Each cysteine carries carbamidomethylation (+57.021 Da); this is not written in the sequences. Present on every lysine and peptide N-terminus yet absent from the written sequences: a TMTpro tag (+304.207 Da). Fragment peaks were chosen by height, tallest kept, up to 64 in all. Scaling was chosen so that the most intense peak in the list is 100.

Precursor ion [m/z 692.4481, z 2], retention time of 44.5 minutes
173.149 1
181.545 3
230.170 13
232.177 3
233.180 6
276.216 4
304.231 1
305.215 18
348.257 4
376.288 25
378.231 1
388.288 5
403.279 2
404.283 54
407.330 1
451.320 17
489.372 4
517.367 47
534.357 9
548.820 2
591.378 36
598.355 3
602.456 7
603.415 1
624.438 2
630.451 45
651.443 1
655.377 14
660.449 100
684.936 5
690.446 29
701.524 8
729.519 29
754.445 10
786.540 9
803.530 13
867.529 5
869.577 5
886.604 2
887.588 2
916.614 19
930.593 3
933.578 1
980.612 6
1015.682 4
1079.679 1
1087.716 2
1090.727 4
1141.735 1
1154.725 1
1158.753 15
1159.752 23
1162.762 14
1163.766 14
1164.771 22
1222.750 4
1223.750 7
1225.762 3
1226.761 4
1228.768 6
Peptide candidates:
#1 VLIVGM[Oxidation]K: secure
Molecular formula: C51[13C]14H116N10[15N]4O15S | Theoretical neutral mass: 1382.8816 Da | Mass error: +0.0 ppm | Intensity explained: 73% | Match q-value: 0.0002 | Measured neutral mass: 1382.882 Da | Residues whose order the peaks leave open: none
Ions assigned: cleaved tag (305.215); a1+ (376.288); b1+ (404.283); y1+ (451.320); a2+ (489.372); b2+ (517.367); y2-CH4SO+ (534.357); y3-CH4SO+ (591.378); y2+ (598.355); a3+ (602.456); b3+ (630.451); y3+ (655.377); prec-CH4SO++ (660.449); y4-CH4SO+ (690.446); a4+ (701.524); b4+ (729.519); y4+ (754.445); b5+ (786.540); y5-CH4SO+ (803.530); y5+ (867.529); b6-CH4SO+ (869.577); y6-CH4SO+ (916.614); b6+ (933.578); y6+ (980.612)

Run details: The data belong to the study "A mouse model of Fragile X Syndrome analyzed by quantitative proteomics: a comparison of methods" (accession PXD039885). Derived from Mus musculus. Recorded for this sample: material: cerebellum; tmt mix: wild type and Fmr1 knockout. The peptides come from proteins digested with trypsin. Note that the data were acquired on Orbitrap Eclipse with HCD fragmentation.